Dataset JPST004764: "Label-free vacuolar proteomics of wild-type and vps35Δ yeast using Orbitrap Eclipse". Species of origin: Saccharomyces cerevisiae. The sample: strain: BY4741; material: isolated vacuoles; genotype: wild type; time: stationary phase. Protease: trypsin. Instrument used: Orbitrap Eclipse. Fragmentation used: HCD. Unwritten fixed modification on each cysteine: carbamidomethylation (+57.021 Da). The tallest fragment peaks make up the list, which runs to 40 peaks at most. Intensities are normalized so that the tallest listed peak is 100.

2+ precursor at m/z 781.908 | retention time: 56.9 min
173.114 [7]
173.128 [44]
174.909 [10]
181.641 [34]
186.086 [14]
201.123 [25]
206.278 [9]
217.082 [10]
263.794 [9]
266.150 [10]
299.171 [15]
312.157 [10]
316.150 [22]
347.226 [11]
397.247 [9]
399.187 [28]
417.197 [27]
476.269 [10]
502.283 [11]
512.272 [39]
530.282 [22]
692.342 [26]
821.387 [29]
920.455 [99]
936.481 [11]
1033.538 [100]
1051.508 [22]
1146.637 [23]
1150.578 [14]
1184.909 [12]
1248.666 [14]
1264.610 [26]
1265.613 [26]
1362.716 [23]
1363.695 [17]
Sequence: SLDTLIVESEELSK, probability 0.99
Modifications: none
Chemical formula: C67H115N15O27
Monoisotopic mass: 1561.8087 Da
Bond coverage: 9 of 13
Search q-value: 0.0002
Protein: V-type proton ATPase subunit C (VMA5, P31412)
Position in protein: 57-70
Protein's organism: Saccharomyces cerevisiae
Observed mass: 1561.801 Da
Termini: one end was not made by the enzyme
Stretches of unproven order: S1-L2, S9-E10, L12-K14
Explained peaks:
173.128: a2
201.123: b2
217.082: internal-DT
316.150: b3
347.226: y3
399.187: b4-H2O
417.197: b4
476.269: y4
502.283: a5
512.272: b5-H2O
530.282: b5
692.342: y6
821.387: y7
920.455: y8
1033.538: y9